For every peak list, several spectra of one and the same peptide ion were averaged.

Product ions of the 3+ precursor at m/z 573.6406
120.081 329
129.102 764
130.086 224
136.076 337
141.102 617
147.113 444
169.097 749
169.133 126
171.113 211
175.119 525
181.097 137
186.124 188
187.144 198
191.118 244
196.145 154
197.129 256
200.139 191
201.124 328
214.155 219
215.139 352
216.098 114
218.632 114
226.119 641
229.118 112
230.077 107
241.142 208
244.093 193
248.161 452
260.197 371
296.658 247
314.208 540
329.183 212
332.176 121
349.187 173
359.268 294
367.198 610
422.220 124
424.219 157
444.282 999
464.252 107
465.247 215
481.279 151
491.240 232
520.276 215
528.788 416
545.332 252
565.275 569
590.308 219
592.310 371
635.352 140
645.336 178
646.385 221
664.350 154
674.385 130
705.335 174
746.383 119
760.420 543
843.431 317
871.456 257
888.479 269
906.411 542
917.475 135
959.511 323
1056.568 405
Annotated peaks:
147.11	y1
248.16	y2
444.28	y4
545.33	y5
888.48	y8
1056.57	y10
528.79	y10²⁺
169.10	b2
367.20	b4
464.25	b5
592.31	b6
129.10	y1-H2O
130.09	y1-NH3
871.46	y8-NH3
520.28	y10-NH3²⁺
349.19	b4-H2O
645.34	b7-H2O
141.10	a2
169.13	int. PV-CO
197.13	int. PV
201.12	int. VT
216.10	int. NT
226.12	int. PQ
424.22	int. PTPQ
465.25	int. PQAPA
Matches:
#1 PAPTPQAPAQNTTPVTK | very strong, 99%
Molecular formula: C75H123N21O25
Calculated monoisotopic mass: 1717.8999 Da
Intensity explained: 49%
Cleavages seen: 10 of 16
Taxon: Escherichia coli
Residues whose order the peaks leave open: P1-A2, P3-T4, P8-A9, Q10-T12, P14-V15

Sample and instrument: Sampled organism(s): Escherichia coli. Fragmentation = HCD.